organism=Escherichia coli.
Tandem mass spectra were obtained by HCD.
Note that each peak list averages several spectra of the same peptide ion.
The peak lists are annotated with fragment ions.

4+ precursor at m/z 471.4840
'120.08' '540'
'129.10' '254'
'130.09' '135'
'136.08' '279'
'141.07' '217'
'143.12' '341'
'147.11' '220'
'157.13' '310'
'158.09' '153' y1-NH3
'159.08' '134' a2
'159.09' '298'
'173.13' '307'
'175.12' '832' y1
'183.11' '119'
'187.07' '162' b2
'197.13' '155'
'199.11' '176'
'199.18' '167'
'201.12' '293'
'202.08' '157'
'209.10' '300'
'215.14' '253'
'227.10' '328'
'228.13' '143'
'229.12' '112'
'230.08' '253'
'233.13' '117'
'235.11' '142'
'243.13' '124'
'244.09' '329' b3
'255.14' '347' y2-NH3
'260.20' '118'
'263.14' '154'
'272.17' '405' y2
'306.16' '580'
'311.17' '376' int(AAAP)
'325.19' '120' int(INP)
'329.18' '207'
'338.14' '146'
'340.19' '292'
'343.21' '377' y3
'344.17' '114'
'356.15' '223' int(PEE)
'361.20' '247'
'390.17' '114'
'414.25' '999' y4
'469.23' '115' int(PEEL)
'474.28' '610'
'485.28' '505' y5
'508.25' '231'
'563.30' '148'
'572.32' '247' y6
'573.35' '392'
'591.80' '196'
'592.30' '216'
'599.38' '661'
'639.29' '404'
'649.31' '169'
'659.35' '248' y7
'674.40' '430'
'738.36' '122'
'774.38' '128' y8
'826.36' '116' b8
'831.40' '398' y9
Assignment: ADGINPEELLGDSSAAAPR
ID confidence: 99%
Next best: -
Modified residues: none | Explained intensity: 35% | Bonds covered: 12 of 18 | Order not fixed by the main ion series: A1-D2, I4-E8